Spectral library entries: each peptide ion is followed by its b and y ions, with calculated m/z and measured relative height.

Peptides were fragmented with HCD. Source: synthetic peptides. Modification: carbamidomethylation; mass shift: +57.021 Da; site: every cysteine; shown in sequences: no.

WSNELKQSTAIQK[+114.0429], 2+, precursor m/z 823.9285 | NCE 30
```text
#1 mz: 261.156; ab: 1.000; ion: y(1)
#2 mz: 274.119; ab: 0.070; ion: b(2)
#3 mz: 389.214; ab: 0.540; ion: y(2)
#4 mz: 502.298; ab: 0.230; ion: y(3)
#5 mz: 517.204; ab: 0.150; ion: b(4)
#6 mz: 573.336; ab: 0.060; ion: y(4)
#7 mz: 674.383; ab: 0.050; ion: y(5)
#8 mz: 687.373; ab: 0.060; ion: y(11)^2+
#9 mz: 730.889; ab: 0.070; ion: y(12)^2+
#10 mz: 758.383; ab: 0.160; ion: b(6)
#11 mz: 761.415; ab: 0.050; ion: y(6)
#12 mz: 886.442; ab: 0.150; ion: b(7)
#13 mz: 973.474; ab: 0.090; ion: b(8)
#14 mz: 1017.569; ab: 0.200; ion: y(8)
#15 mz: 1074.521; ab: 0.080; ion: b(9)
#16 mz: 1130.653; ab: 0.070; ion: y(9)
#17 mz: 1145.559; ab: 0.250; ion: b(10)
#18 mz: 1258.643; ab: 0.310; ion: b(11)
#19 mz: 1386.701; ab: 0.170; ion: b(12)
```

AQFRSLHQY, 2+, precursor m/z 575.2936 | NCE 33
```text
#1 mz: 182.081; ab: 0.080; ion: y(1)
#2 mz: 200.103; ab: 0.130; ion: b(2)
#3 mz: 310.140; ab: 0.140; ion: y(2)
#4 mz: 347.171; ab: 0.010; ion: b(3)
#5 mz: 420.727; ab: 0.380; ion: b(7)^2+
#6 mz: 447.199; ab: 0.090; ion: y(3)
#7 mz: 475.746; ab: 0.030; ion: y(7)^2+
#8 mz: 484.757; ab: 0.400; ion: b(8)^2+
#9 mz: 503.272; ab: 0.070; ion: b(4)
#10 mz: 539.775; ab: 0.020; ion: y(8)^2+
#11 mz: 590.305; ab: 0.110; ion: b(5)
#12 mz: 647.315; ab: 0.020; ion: y(5)
#13 mz: 703.389; ab: 0.550; ion: b(6)
#14 mz: 803.416; ab: 0.040; ion: y(6)
#15 mz: 840.448; ab: 1.000; ion: b(7)
#16 mz: 950.484; ab: 0.140; ion: y(7)
```

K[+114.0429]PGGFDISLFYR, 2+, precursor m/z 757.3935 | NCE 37
```text
#1 mz: 175.119; ab: 0.120; ion: y(1)
#2 mz: 338.182; ab: 0.050; ion: y(2)
#3 mz: 340.198; ab: 0.140; ion: b(2)
#4 mz: 397.219; ab: 0.080; ion: b(3)
#5 mz: 454.241; ab: 0.020; ion: b(4)
#6 mz: 485.251; ab: 0.080; ion: y(3)
#7 mz: 559.287; ab: 0.020; ion: y(9)^2+
#8 mz: 598.335; ab: 0.060; ion: y(4)
#9 mz: 601.309; ab: 0.020; ion: b(5)
#10 mz: 636.325; ab: 0.170; ion: y(11)^2+
#11 mz: 685.367; ab: 0.260; ion: y(5)
#12 mz: 716.336; ab: 0.020; ion: b(6)
#13 mz: 798.451; ab: 0.490; ion: y(6)
#14 mz: 913.478; ab: 0.240; ion: y(7)
#15 mz: 916.452; ab: 0.020; ion: b(8)
#16 mz: 1029.536; ab: 0.010; ion: b(9)
#17 mz: 1060.546; ab: 0.100; ion: y(8)
#18 mz: 1117.568; ab: 0.250; ion: y(9)
#19 mz: 1174.589; ab: 0.770; ion: y(10)
#20 mz: 1271.642; ab: 1.000; ion: y(11)
```

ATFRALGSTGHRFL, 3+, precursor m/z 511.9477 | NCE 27
```text
#1 mz: 173.092; ab: 0.250; ion: b(2)
#2 mz: 286.669; ab: 0.500; ion: y(4)^2+
#3 mz: 315.180; ab: 0.500; ion: y(5)^2+
#4 mz: 365.703; ab: 0.500; ion: y(6)^2+
#5 mz: 409.219; ab: 0.375; ion: y(7)^2+
#6 mz: 437.730; ab: 0.250; ion: y(8)^2+
#7 mz: 547.299; ab: 0.125; ion: b(5)
#8 mz: 572.330; ab: 0.500; ion: y(4)
#9 mz: 628.336; ab: 0.250; ion: b(12)^2+
#10 mz: 629.352; ab: 1.000; ion: y(5)
#11 mz: 660.383; ab: 0.250; ion: b(6)
#12 mz: 681.375; ab: 0.750; ion: y(12)^2+
#13 mz: 717.404; ab: 0.375; ion: b(7)
#14 mz: 730.399; ab: 0.250; ion: y(6)
#15 mz: 731.899; ab: 0.375; ion: y(13)^2+
#16 mz: 804.436; ab: 0.375; ion: b(8)
#17 mz: 874.453; ab: 0.250; ion: y(8)
```

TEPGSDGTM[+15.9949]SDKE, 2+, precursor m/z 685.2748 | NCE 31
```text
#1 mz: 148.060; ab: 0.020; ion: y(1)
#2 mz: 231.098; ab: 0.130; ion: b(2)
#3 mz: 276.155; ab: 0.030; ion: y(2)
#4 mz: 478.214; ab: 0.020; ion: y(4)
#5 mz: 570.230; ab: 1.000; ion: y(11)^2+
#6 mz: 625.250; ab: 0.010; ion: y(5)
#7 mz: 783.319; ab: 0.060; ion: y(7)
#8 mz: 898.346; ab: 0.020; ion: y(8)
#9 mz: 985.378; ab: 0.030; ion: y(9)
#10 mz: 1042.399; ab: 0.050; ion: y(10)
#11 mz: 1139.452; ab: 0.180; ion: y(11)
```

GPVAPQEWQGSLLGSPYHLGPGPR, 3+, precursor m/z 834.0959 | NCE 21
```text
#1 mz: 155.081; ab: 0.116; ion: b(2)
#2 mz: 254.150; ab: 0.279; ion: b(3)
#3 mz: 325.187; ab: 0.628; ion: b(4)
#4 mz: 422.240; ab: 0.023; ion: b(5)
#5 mz: 483.267; ab: 0.047; ion: y(5)
#6 mz: 497.267; ab: 0.070; ion: y(9)^2+
#7 mz: 540.783; ab: 0.023; ion: y(10)^2+
#8 mz: 550.298; ab: 0.023; ion: b(6)
#9 mz: 569.294; ab: 0.035; ion: y(11)^2+
#10 mz: 596.352; ab: 0.023; ion: y(6)
#11 mz: 625.836; ab: 0.023; ion: y(12)^2+
#12 mz: 679.341; ab: 0.035; ion: b(7)
#13 mz: 733.410; ab: 0.012; ion: y(7)
#14 mz: 754.404; ab: 0.058; ion: y(15)^2+
#15 mz: 818.434; ab: 0.047; ion: y(16)^2+
#16 mz: 865.420; ab: 0.047; ion: b(8)
#17 mz: 911.473; ab: 0.081; ion: y(17)^2+
#18 mz: 952.968; ab: 0.012; ion: b(18)^2+
#19 mz: 975.995; ab: 0.047; ion: y(18)^2+
#20 mz: 993.526; ab: 0.058; ion: y(9)
#21 mz: 1009.510; ab: 0.023; ion: b(19)^2+
#22 mz: 1040.024; ab: 0.023; ion: y(19)^2+
#23 mz: 1080.558; ab: 0.023; ion: y(10)
#24 mz: 1088.550; ab: 1.000; ion: y(20)^2+
#25 mz: 1124.069; ab: 0.174; ion: y(21)^2+
#26 mz: 1137.580; ab: 0.047; ion: y(11)
#27 mz: 1173.603; ab: 0.047; ion: y(22)^2+
#28 mz: 1250.616; ab: 0.023; ion: b(12)
```

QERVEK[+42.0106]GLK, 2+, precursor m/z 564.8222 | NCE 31
```text
#1 mz: 147.113; ab: 0.930; ion: y(1)
#2 mz: 260.197; ab: 0.210; ion: y(2)
#3 mz: 317.218; ab: 0.310; ion: y(3)
#4 mz: 406.717; ab: 0.130; ion: b(6)^2+
#5 mz: 414.210; ab: 0.060; ion: b(3)
#6 mz: 435.227; ab: 0.320; ion: b(7)^2+
#7 mz: 436.272; ab: 0.120; ion: y(7)^2+
#8 mz: 487.324; ab: 0.360; ion: y(4)
#9 mz: 491.769; ab: 0.060; ion: b(8)^2+
#10 mz: 616.366; ab: 0.120; ion: y(5)
#11 mz: 642.321; ab: 0.460; ion: b(5)
#12 mz: 715.435; ab: 0.040; ion: y(6)
#13 mz: 812.426; ab: 0.250; ion: b(6)
#14 mz: 869.448; ab: 0.840; ion: b(7)
#15 mz: 871.536; ab: 0.050; ion: y(7)
#16 mz: 982.532; ab: 1.000; ion: b(8)
```

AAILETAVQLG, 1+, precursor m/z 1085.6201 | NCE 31
```text
#1 mz: 256.166; ab: 1.000; ion: b(3)
#2 mz: 317.182; ab: 0.136; ion: y(3)
#3 mz: 369.250; ab: 0.545; ion: b(4)
#4 mz: 498.292; ab: 0.485; ion: b(5)
#5 mz: 599.340; ab: 0.667; ion: b(6)
#6 mz: 670.377; ab: 1.000; ion: b(7)
#7 mz: 769.445; ab: 0.591; ion: b(8)
#8 mz: 897.504; ab: 0.182; ion: b(9)
#9 mz: 1010.588; ab: 0.136; ion: b(10)
```

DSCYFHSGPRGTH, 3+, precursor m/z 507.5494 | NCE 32
```text
#1 mz: 156.077; ab: 0.600; ion: y(1)
#2 mz: 203.066; ab: 0.220; ion: b(2)
#3 mz: 284.154; ab: 0.020; ion: y(5)^2+
#4 mz: 312.664; ab: 0.090; ion: y(6)^2+
#5 mz: 314.146; ab: 0.040; ion: y(3)
#6 mz: 356.180; ab: 0.340; ion: y(7)^2+
#7 mz: 363.097; ab: 0.150; ion: b(3)
#8 mz: 424.710; ab: 1.000; ion: y(8)^2+
#9 mz: 498.244; ab: 0.720; ion: y(9)^2+
#10 mz: 526.160; ab: 0.020; ion: b(4)
#11 mz: 567.300; ab: 0.070; ion: y(5)
#12 mz: 579.776; ab: 0.790; ion: y(10)^2+
#13 mz: 624.321; ab: 0.310; ion: y(6)
#14 mz: 659.791; ab: 0.560; ion: y(11)^2+
#15 mz: 703.307; ab: 0.100; ion: y(12)^2+
#16 mz: 711.353; ab: 0.720; ion: y(7)
#17 mz: 848.412; ab: 0.220; ion: y(8)
#18 mz: 995.481; ab: 0.060; ion: y(9)
```

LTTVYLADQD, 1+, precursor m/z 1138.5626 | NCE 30
```text
#1 mz: 215.139; ab: 0.375; ion: b(2)
#2 mz: 262.103; ab: 0.792; ion: y(2)
#3 mz: 316.187; ab: 0.438; ion: b(3)
#4 mz: 377.130; ab: 0.458; ion: y(3)
#5 mz: 415.255; ab: 1.000; ion: b(4)
#6 mz: 448.167; ab: 0.354; ion: y(4)
#7 mz: 561.251; ab: 0.375; ion: y(5)
#8 mz: 578.318; ab: 0.938; ion: b(5)
#9 mz: 691.403; ab: 0.271; ion: b(6)
#10 mz: 724.315; ab: 0.479; ion: y(6)
```

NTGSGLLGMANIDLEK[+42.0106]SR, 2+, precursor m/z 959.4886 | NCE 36
```text
#1 mz: 175.119; ab: 0.120; ion: y(1)
#2 mz: 216.098; ab: 0.150; ion: b(2)
#3 mz: 262.151; ab: 0.060; ion: y(2)
#4 mz: 432.257; ab: 0.150; ion: y(3)
#5 mz: 530.257; ab: 0.040; ion: b(6)
#6 mz: 561.299; ab: 0.070; ion: y(4)
#7 mz: 674.383; ab: 0.580; ion: y(5)
#8 mz: 789.410; ab: 0.220; ion: y(6)
#9 mz: 902.494; ab: 0.060; ion: y(7)
#10 mz: 1016.537; ab: 0.210; ion: y(8)
#11 mz: 1087.574; ab: 0.380; ion: y(9)
#12 mz: 1218.615; ab: 0.230; ion: y(10)
#13 mz: 1275.636; ab: 1.000; ion: y(11)
#14 mz: 1388.720; ab: 0.430; ion: y(12)
#15 mz: 1501.804; ab: 0.050; ion: y(13)
#16 mz: 1558.826; ab: 0.070; ion: y(14)
#17 mz: 1702.879; ab: 0.040; ion: y(16)
```

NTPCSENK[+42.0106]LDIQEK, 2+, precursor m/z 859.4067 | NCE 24
```text
#1 mz: 216.098; ab: 0.040; ion: b(2)
#2 mz: 276.155; ab: 0.020; ion: y(2)
#3 mz: 404.214; ab: 0.030; ion: y(3)
#4 mz: 517.298; ab: 0.030; ion: y(4)
#5 mz: 632.325; ab: 0.050; ion: y(5)
#6 mz: 745.409; ab: 0.040; ion: y(6)
#7 mz: 751.861; ab: 1.000; ion: y(12)^2+
#8 mz: 802.385; ab: 0.040; ion: y(13)^2+
#9 mz: 915.515; ab: 0.010; ion: y(7)
#10 mz: 1029.557; ab: 0.030; ion: y(8)
#11 mz: 1158.600; ab: 0.010; ion: y(9)
#12 mz: 1245.632; ab: 0.050; ion: y(10)
#13 mz: 1405.663; ab: 0.010; ion: y(11)
#14 mz: 1502.716; ab: 0.080; ion: y(12)
```

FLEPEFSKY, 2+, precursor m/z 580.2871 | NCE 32
```text
#1 mz: 182.081; ab: 0.270; ion: y(1)
#2 mz: 261.160; ab: 0.900; ion: b(2)
#3 mz: 310.176; ab: 0.240; ion: y(2)
#4 mz: 385.690; ab: 0.190; ion: y(6)^2+
#5 mz: 390.202; ab: 0.130; ion: b(3)
#6 mz: 397.208; ab: 0.220; ion: y(3)
#7 mz: 544.277; ab: 0.270; ion: y(4)
#8 mz: 673.319; ab: 0.110; ion: y(5)
#9 mz: 770.372; ab: 1.000; ion: y(6)
#10 mz: 899.415; ab: 0.470; ion: y(7)
```